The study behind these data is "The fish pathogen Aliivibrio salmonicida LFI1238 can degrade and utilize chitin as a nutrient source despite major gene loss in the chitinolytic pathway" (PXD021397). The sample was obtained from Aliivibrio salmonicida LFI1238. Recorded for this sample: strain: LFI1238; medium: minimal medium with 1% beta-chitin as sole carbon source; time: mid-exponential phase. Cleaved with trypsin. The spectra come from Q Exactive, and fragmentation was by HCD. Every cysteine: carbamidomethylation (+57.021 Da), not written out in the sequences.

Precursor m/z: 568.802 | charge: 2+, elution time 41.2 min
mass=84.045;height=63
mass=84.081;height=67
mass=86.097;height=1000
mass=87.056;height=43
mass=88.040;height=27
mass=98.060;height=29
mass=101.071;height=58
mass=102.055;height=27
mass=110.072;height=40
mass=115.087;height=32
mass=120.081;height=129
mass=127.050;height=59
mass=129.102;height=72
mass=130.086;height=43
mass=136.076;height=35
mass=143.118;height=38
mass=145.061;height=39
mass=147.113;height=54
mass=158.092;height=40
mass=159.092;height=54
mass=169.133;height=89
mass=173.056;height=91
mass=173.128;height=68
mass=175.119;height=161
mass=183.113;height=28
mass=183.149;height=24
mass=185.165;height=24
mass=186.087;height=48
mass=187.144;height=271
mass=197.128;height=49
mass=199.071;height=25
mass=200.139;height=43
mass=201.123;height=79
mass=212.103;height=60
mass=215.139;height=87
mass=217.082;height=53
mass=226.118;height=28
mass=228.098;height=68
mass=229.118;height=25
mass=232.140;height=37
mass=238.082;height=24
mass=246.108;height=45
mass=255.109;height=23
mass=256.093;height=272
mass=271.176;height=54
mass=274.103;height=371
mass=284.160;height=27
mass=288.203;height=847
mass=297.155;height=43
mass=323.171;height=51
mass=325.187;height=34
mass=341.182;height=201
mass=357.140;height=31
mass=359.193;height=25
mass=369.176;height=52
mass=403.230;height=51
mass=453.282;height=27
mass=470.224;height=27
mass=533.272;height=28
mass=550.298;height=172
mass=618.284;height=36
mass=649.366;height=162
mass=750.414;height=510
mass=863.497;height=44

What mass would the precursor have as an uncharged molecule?
From (m/z − 1.00728) × 2 we get 1135.589 Da.

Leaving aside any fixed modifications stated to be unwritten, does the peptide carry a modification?
The answer is no.

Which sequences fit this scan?
GDTITVFDLR, probability 0.99

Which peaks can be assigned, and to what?
y1 (175.119), y2 (288.203), y3 (403.230), y4 (550.298), y5 (649.366), y5 2+ (325.187), y6 (750.414), y7 (863.497), b2 (173.056), b3 (274.103), y1-NH3 (158.092), y2-NH3 (271.176), y4-NH3 (533.272), b3-H2O (256.093), b4-H2O (369.176), b5-H2O (470.224), a2 (145.061), a3 (246.108), internal TV-CO (173.128), internal TV-H2O (183.113), internal TI-CO (187.144), internal TI-H2O (197.128), internal DT-H2O (199.071), internal TV (201.123), internal TI (215.139), internal DT (217.082), internal DL (229.118), imm L/I (86.097), imm D (88.040), imm F (120.081)

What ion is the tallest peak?
The ion at m/z 86.097 is imm L/I, corresponding to the immonium ion of leucine or isoleucine.

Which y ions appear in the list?
y1, y2, y3, y4, y5, y6 and y7.